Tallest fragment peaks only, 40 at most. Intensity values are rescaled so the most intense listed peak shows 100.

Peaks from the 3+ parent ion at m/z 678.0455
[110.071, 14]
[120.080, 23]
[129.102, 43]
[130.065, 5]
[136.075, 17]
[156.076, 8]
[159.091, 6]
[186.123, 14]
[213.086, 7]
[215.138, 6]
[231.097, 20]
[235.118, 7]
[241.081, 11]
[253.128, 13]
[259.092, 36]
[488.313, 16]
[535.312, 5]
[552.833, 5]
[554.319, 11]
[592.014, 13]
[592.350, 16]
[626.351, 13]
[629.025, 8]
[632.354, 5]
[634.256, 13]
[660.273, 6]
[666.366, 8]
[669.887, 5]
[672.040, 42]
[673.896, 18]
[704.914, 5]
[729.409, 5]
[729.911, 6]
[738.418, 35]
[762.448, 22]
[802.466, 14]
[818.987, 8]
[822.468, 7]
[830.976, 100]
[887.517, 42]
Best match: EEIGKELEELRARLLPH - firm
Chemical formula: C89H150N26O28
Calculated mass: 2031.1113 Da
Share of listed intensity explained: 69%
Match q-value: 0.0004
Protein match: Apolipoprotein A-IV (APOA4, P06727)
Organism: Homo sapiens
Ion assignments:
[110.071, 14] (imm H)
[120.080, 23] (?)
[129.102, 43] (?)
[130.065, 5] (?)
[136.075, 17] (?)
[156.076, 8] (y1+)
[159.091, 6] (?)
[186.123, 14] (int. GK)
[213.086, 7] (?)
[215.138, 6] (?)
[231.097, 20] (a2+)
[235.118, 7] (y2-H2O+)
[241.081, 11] (b2-H2O+)
[253.128, 13] (y2+)
[259.092, 36] (b2+)
[488.313, 16] (y8++)
[535.312, 5] (?)
[552.833, 5] (y9++)
[554.319, 11] (y14+++)
[592.014, 13] (y15+++)
[592.350, 16] (y15+++ isotope)
[626.351, 13] (?)
[629.025, 8] (?)
[632.354, 5] (?)
[634.256, 13] (?)
[660.273, 6] (?)
[666.366, 8] (?)
[669.887, 5] (?)
[672.040, 42] (p-H2O+++)
[673.896, 18] (y11++)
[704.914, 5] (?)
[729.409, 5] (y12-H2O++)
[729.911, 6] (y12-NH3++)
[738.418, 35] (y12++)
[762.448, 22] (?)
[802.466, 14] (y13++)
[818.987, 8] (?)
[822.468, 7] (y14-NH3++)
[830.976, 100] (y14++)
[887.517, 42] (y15++)

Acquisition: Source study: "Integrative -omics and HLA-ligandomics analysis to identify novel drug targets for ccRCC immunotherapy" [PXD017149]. Source species: Homo sapiens. Sample details: material: tumor tissue; clinical group: clear cell renal cell carcinoma; extract: HLA class II peptides (Tü39 and L243 immunoprecipitation). Digestion enzyme: none used. Instrument used: LTQ Orbitrap. Fragmentation used: HCD.